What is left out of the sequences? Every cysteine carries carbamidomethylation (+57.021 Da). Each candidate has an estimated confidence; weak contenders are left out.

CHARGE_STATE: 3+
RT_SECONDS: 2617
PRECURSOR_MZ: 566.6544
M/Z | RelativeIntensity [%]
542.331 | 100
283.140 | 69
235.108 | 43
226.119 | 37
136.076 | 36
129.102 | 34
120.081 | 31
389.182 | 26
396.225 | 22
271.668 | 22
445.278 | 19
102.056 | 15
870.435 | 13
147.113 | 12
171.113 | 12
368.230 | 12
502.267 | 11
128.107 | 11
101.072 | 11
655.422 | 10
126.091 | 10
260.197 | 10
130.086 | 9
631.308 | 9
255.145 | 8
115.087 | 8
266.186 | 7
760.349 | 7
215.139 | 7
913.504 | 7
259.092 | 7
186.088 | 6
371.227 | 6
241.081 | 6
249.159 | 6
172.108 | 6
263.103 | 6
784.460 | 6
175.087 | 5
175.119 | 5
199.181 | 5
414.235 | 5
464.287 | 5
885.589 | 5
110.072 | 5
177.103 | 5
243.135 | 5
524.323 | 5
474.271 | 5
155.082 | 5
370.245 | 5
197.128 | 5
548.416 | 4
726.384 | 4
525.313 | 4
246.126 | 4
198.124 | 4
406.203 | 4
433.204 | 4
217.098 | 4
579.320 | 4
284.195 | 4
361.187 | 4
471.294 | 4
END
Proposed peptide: [Acetyl]-LKPQYLEELPGQLK
Conf.: 0.98
Modified residues: acetylation on the N-terminus
Calculated monoisotopic mass: 1696.9400 Da
Error: +0.8 ppm
Intensity explained: 59%
Source protein: Glutathione S-transferase Mu 3 (GSTM3, P21266)
Position in protein: 127-140
Observed mass: 1696.941 Da
Ions assigned: immonium Q at 101.072 | immonium E at 102.056 | a1 at 128.107 | y1-18 at 129.102 | y1-17 at 130.086 | immonium Y at 136.076 | y1 at 147.113 | y2 at 260.197 | b2-18 at 266.186 | y5(2+) at 271.668 | int(PGQ) at 283.140 | b2 at 284.195 | y3-18 at 370.245 | y3-17 at 371.227 | int(PQY) at 389.182 | int(LPGQ) at 396.225 | y4 at 445.278 | int(PQYL) at 502.267 | y5 at 542.331 | int(PQYLE) at 631.308 | y6 at 655.422 | int(PQYLEE) at 760.349 | y7 at 784.460 | y8 at 913.504

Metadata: The specimen is from Homo sapiens. Recorded for this sample: material: ejaculated spermatozoa. Enzymatic digestion was performed using trypsin. Fragmentation method: HCD.